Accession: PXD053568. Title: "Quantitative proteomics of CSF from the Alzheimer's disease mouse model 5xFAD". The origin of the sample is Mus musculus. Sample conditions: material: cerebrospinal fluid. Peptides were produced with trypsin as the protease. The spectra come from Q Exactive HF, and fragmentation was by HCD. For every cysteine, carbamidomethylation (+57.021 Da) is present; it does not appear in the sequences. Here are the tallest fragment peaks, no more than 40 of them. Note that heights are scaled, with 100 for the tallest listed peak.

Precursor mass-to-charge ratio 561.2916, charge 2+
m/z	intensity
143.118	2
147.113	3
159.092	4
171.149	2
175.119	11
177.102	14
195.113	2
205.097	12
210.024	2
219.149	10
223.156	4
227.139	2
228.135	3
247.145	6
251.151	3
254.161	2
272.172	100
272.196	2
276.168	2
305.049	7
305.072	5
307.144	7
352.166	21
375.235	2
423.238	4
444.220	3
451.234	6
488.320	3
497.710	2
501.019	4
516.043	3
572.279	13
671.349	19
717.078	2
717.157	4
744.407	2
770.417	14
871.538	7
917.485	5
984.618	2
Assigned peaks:
- 175.119: y1
- 177.102: a2
- 205.097: b2
- 219.149: internal-FV-28
- 228.135: internal-VQ
- 247.145: internal-FV
- 254.161: y2-18
- 272.172: y2
- 352.166: b3
- 423.238: a4
- 444.220: y4
- 451.234: b4
- 572.279: y5
- 671.349: y6
- 770.417: y7
- 917.485: y8
Rank 1: GFFVVQGDPR, confident, 99%
Elemental formula: C52H76N14O14
Error: +1.9 ppm
Explained intensity: 75%
Bonds covered: 7 of 9
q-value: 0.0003
Order not shown by the fragments: G1-F2, G7-D8